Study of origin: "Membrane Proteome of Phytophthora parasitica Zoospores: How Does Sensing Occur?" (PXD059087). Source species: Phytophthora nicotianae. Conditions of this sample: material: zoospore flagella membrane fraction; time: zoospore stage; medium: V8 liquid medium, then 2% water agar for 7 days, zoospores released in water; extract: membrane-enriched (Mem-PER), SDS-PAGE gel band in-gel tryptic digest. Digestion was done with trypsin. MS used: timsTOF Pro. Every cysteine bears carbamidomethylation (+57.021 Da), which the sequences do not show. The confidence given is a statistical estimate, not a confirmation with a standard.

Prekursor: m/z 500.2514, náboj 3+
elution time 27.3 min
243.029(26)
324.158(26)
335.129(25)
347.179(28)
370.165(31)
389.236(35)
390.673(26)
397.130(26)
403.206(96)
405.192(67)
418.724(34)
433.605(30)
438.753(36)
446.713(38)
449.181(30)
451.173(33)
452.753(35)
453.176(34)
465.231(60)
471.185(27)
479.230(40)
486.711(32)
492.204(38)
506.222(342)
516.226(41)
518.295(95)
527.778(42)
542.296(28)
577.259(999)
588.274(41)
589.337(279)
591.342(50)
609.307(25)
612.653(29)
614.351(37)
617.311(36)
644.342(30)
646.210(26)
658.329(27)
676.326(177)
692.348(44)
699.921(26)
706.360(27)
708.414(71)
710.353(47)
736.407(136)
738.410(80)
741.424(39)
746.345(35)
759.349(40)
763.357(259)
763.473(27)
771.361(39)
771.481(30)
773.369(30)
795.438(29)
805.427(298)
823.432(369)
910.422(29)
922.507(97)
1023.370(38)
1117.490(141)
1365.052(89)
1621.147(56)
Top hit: KEIFAFSVATDDR - 90%
Chemical formula: C67H103N17O22 | Theoretical neutral mass: 1497.7464 Da | Backbone bonds with an ion: 6 of 12 | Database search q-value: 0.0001 | Observed mass: 1497.732 Da | Residues whose order the peaks leave open: K1-F4, T10-R13
Interpreted peaks:
243.029(26) "unknown"
324.158(26) "unknown"
335.129(25) "unknown"
347.179(28) "unknown"
370.165(31) "unknown"
389.236(35) "unknown"
390.673(26) "unknown"
397.130(26) "unknown"
403.206(96) "unknown"
405.192(67) "unknown"
418.724(34) "unknown"
433.605(30) "unknown"
438.753(36) "unknown"
446.713(38) "y8-H2O++"
449.181(30) "unknown"
451.173(33) "unknown"
452.753(35) "b8-H2O++"
453.176(34) "unknown"
465.231(60) "unknown"
471.185(27) "unknown"
479.230(40) "unknown"
486.711(32) "unknown"
492.204(38) "unknown"
506.222(342) "y4"
516.226(41) "unknown"
518.295(95) "b4"
527.778(42) "unknown"
542.296(28) "unknown"
577.259(999) "y5"
588.274(41) "unknown"
589.337(279) "b5"
591.342(50) "unknown"
609.307(25) "unknown"
612.653(29) "unknown"
614.351(37) "unknown"
617.311(36) "unknown"
644.342(30) "unknown"
646.210(26) "unknown"
658.329(27) "unknown"
676.326(177) "y6"
692.348(44) "unknown"
699.921(26) "unknown"
706.360(27) "unknown"
708.414(71) "unknown"
710.353(47) "unknown"
736.407(136) "b6"
738.410(80) "unknown"
741.424(39) "unknown"
746.345(35) "y7-NH3"
759.349(40) "unknown"
763.357(259) "y7"
763.473(27) "unknown"
771.361(39) "unknown"
771.481(30) "unknown"
773.369(30) "unknown"
795.438(29) "a7"
805.427(298) "b7-H2O"
823.432(369) "b7"
910.422(29) "y8"
922.507(97) "b8"
1023.370(38) "unknown"
1117.490(141) "unknown"
1365.052(89) "unknown"
1621.147(56) "unknown"